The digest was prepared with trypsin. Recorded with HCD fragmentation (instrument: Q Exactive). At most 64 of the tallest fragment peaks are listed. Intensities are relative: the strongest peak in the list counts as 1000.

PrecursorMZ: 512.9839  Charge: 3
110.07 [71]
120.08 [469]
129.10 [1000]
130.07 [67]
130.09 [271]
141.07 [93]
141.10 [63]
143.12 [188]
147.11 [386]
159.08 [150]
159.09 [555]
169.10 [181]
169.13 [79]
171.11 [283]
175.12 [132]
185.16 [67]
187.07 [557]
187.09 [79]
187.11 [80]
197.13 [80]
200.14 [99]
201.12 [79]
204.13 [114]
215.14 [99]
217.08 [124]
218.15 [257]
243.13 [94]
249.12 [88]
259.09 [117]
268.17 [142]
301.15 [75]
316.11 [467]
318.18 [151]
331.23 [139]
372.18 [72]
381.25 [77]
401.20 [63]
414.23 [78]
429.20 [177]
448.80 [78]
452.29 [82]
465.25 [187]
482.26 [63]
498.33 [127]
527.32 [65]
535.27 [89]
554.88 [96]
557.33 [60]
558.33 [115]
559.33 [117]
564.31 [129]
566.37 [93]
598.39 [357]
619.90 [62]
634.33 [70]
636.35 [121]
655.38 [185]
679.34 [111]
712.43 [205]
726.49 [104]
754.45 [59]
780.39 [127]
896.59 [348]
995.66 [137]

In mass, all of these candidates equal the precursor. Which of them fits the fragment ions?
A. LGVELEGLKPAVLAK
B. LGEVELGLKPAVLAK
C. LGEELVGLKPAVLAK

C
Matched b and y ions by option: 9 for A, 9 for B and 13 for C.

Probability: 0.99
What each peak is: 129.10 -> y1-H2O, 130.09 -> y1-NH3, 143.12 -> a2, 147.11 -> y1, 171.11 -> b2, 201.12 -> y2-NH3, 218.15 -> y2, 268.17 -> internal-PAV, 316.11 -> internal-GEE, 331.23 -> y3, 372.18 -> internal-EEL, 381.25 -> internal-PAVL, 401.20 -> a4, 429.20 -> b4, 448.80 -> y9 2+, 452.29 -> internal-PAVLA, 498.33 -> y10 2+, 554.88 -> y11 2+, 598.39 -> y6, 712.43 -> y14 2+, 726.49 -> y7, 896.59 -> y9, 995.66 -> y10
Further peaks fit a co-eluting peptide: KADVLAGVTDVFNGK (3+), giving 200.14 -> b2, 204.13 -> y2, 318.18 -> y3, 414.23 -> b4, 465.25 -> y4, 527.32 -> b5, 564.31 -> y5, 655.38 -> b7, 679.34 -> y6, 754.45 -> b8, 780.39 -> y7